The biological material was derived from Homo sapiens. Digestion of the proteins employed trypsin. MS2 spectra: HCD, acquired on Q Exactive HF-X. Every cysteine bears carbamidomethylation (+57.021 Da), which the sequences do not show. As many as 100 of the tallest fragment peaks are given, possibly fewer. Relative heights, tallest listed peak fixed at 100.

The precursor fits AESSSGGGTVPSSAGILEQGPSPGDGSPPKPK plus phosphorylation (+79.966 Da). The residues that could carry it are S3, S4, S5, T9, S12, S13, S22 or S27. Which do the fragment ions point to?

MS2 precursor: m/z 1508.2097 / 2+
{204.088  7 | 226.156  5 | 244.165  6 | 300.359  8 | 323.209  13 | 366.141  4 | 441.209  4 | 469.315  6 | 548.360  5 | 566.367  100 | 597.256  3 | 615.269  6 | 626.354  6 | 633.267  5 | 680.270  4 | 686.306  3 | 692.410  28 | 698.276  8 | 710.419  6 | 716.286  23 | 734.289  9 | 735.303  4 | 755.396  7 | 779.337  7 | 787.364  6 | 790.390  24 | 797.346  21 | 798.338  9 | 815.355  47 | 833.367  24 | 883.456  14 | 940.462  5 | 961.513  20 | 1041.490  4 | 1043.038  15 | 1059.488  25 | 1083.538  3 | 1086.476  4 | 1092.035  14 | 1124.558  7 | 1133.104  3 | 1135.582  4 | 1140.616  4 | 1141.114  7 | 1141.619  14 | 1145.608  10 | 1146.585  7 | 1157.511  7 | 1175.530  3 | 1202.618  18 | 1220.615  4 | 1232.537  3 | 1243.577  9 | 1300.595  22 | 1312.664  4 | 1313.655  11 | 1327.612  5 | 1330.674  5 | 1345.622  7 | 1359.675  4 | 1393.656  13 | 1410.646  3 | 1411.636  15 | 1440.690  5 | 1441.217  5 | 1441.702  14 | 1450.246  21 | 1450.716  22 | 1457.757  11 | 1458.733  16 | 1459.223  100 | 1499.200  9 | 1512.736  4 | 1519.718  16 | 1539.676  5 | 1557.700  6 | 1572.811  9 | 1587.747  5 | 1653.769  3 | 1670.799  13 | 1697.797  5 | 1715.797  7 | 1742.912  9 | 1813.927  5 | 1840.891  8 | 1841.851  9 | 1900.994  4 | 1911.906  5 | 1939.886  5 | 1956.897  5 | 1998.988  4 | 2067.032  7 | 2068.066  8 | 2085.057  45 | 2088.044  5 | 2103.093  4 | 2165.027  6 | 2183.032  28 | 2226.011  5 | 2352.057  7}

Agreement with y_7 at 790.390, y_10 at 1059.488 and b_22 at 1956.897 is found for S27 but not for S22. Compatible with y_7 at 790.390, y_10 at 1059.488 and y_13 at 1300.595: S27. Not compatible: S13. Ion evidence (y_7 at 790.390, y_10 at 1059.488 and y_13 at 1300.595) fits S27, not S12. Modified at S27: AESSSGGGTVPSSAGILEQGPSPGDGS[+79.9663]PPKPK.

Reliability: 99%
Marked peaks: {"226.156": "y_2-H2O", "244.165": "y_2", "323.209": "internal-PPK", "469.315": "y_4", "566.367": "y_5", "692.410": "y_7-H3PO4", "716.286": "b_9-H2O", "734.289": "b_9", "790.390": "y_7", "815.355": "b_10-H2O", "833.367": "b_10", "961.513": "y_10-H3PO4", "1041.490": "y_10-H2O", "1043.038": "y_22-H3PO4++", "1059.488": "y_10", "1086.476": "b_13-H2O", "1092.035": "y_22++", "1145.608": "y_12-H3PO4", "1157.511": "b_14-H2O", "1175.530": "b_14", "1202.618": "y_13-H3PO4", "1220.615": "y_25++", "1232.537": "b_15", "1243.577": "y_12", "1300.595": "y_13", "1327.612": "b_16-H2O", "1330.674": "y_14-H3PO4", "1345.622": "b_16", "1410.646": "y_14-H2O", "1411.636": "y_14-NH3", "1440.690": "b_17-H2O", "1458.733": "b_17", "1459.223": "prec-H3PO4++", "1499.200": "prec-H2O++", "1539.676": "y_15-H2O", "1557.700": "y_15", "1572.811": "y_16-H3PO4", "1587.747": "b_18", "1653.769": "y_16-NH3", "1670.799": "y_16", "1697.797": "b_19-H2O", "1715.797": "b_19", "1742.912": "y_18-H3PO4", "1813.927": "y_19-H3PO4", "1840.891": "y_18", "1900.994": "y_20-H3PO4", "1911.906": "y_19", "1939.886": "b_22-NH3", "1956.897": "b_22", "1998.988": "y_20", "2085.057": "y_22-H3PO4", "2165.027": "y_22-H2O", "2183.032": "y_22", "2226.011": "b_25", "2352.057": "b_27-H3PO4"}